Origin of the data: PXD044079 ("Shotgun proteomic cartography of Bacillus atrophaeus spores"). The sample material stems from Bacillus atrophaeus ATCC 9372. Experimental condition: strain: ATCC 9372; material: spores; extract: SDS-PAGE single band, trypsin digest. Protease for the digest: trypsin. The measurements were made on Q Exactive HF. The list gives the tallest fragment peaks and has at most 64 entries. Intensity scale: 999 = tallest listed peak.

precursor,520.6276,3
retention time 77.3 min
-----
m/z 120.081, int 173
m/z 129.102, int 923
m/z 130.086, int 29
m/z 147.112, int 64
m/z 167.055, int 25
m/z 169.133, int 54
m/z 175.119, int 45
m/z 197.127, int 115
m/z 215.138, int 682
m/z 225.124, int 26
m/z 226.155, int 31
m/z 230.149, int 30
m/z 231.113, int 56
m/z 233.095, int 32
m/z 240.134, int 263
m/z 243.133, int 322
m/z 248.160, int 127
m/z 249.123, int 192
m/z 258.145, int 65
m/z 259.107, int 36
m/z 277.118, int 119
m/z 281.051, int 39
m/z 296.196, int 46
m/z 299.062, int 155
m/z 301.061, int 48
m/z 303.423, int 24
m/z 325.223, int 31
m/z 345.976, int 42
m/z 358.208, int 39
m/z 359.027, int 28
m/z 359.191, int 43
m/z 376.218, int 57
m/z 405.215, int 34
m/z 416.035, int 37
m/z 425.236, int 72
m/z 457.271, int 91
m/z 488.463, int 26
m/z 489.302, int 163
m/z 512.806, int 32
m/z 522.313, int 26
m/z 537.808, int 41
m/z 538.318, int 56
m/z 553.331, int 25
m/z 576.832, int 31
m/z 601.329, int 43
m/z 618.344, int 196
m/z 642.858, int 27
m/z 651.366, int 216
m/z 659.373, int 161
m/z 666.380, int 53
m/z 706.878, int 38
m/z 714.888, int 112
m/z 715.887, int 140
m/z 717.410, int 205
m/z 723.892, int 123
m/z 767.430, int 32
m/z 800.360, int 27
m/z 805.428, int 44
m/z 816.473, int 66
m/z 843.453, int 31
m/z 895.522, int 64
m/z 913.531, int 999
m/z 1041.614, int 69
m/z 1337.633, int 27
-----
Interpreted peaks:
immonium F 120.081
y1-H2O 129.102
y1-NH3 130.086
y1 147.112
int. PV-CO 169.133
int. PV 197.127
a2 215.138
b2-H2O 225.124
int. KP 226.155
y2-H2O 230.149
int. EK-H2O 240.134
b2 243.133
y2 248.160
int. EF-CO 249.123
int. EK 258.145
int. EF-H2O 259.107
int. EF 277.118
int. PVV 296.196
int. KPV 325.223
y3-H2O 358.208
y3-NH3 359.191
y3 376.218
int. FEK 405.215
int. PVVE 425.236
y8^2+ 457.271
y4 489.302
y9-NH3^2+ 512.806
int. PVVEL 538.318
y10-H2O^2+ 576.832
y5 618.344
y11^2+ 659.373
int. PVVELQ 666.380
y12-H2O^2+ 714.888
y6 717.410
y12^2+ 723.892
y7 816.473
b7 843.453
y8-H2O 895.522
y8 913.531
Assignment: LEFEKPVVELQTK, secure
Modifications: none | Formula: C72H118N16O22 | Calculated mass: 1558.8607 Da | Precursor error: +0.2 ppm | Bonds covered: 10 of 12 | Protein match: Acetyl-coenzyme A carboxylase carboxyl transferase subunit alpha (accA, A0ABM5LZV7) | Organism: Bacillus atrophaeus | Measured neutral mass: 1558.861 Da